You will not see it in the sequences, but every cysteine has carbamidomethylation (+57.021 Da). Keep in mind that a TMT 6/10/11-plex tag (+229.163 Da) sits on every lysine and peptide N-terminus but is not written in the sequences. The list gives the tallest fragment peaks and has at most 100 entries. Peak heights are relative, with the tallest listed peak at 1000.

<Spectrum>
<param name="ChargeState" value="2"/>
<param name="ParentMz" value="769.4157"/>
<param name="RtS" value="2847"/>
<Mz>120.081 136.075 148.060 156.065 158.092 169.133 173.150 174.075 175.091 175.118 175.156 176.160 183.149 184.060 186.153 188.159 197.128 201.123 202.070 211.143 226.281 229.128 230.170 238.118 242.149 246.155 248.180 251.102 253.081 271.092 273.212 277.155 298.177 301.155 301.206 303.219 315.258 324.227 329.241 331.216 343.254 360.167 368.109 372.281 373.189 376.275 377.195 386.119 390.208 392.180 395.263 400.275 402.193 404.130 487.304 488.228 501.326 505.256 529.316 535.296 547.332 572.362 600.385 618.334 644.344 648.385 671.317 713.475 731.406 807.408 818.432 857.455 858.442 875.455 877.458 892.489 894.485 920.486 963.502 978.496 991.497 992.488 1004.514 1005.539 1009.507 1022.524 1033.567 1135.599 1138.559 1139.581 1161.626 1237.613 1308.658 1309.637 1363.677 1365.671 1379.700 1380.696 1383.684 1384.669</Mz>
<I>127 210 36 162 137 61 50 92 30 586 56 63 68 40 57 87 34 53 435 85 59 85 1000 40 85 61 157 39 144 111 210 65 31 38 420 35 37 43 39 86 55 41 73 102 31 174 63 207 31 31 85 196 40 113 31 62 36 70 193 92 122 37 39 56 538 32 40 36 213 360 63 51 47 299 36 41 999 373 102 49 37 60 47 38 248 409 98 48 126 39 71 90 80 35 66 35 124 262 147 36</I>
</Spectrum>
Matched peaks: 175.118: y1+ +R, 246.155: y2+ +A, 377.195: y3+ +M, 505.256: y4+ +Q, 618.334: y5+ +I, 894.485: y7+ +YL, 1009.507: y8+ +N[+0.9840], 1138.559: y9+ +E, 1237.613: y10+ +V, 301.206: b1+ +A, 400.275: b2+ +V, 529.316: b3+ +E, 644.344: b4+ +N[+0.9840], 807.408: b5+ +Y, 920.486: b6+ +L, 1033.567: b7+ +I, 1161.626: b8+ +Q, 158.092: y1-NH3+, 229.128: y2-NH3+, 360.167: y3-NH3+, 488.228: y4-NH3+, 301.155: y5-NH3++, 877.458: y7-NH3+, 992.488: y8-NH3+, 273.212: a1+, 372.281: a2+, 501.326: a3+, 892.489: a6+, 242.149: int. IQ, 277.155: int. YL, 373.189: int. IQM, 392.180: int. N[+0.9840]YL, 136.075: immonium Y, 230.170: tag ion
What it could be:
1. AVEN[+0.9840]YLIQMAR - 0.99
Modifications: deamidation on N4; Calculated mass: 1536.8173 Da; Error: -0.3 ppm; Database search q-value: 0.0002; Organism: Homo sapiens

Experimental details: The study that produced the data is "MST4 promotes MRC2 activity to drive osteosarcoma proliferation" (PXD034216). Organism: Homo sapiens. Recorded for this sample: strain: SaOS-2; material: osteosarcoma cells; tmt mix: MST4 overexpression and empty vector control, three replicates each. Cleavage enzyme: trypsin. Peptides were fragmented with HCD and the spectra were recorded on Orbitrap Fusion.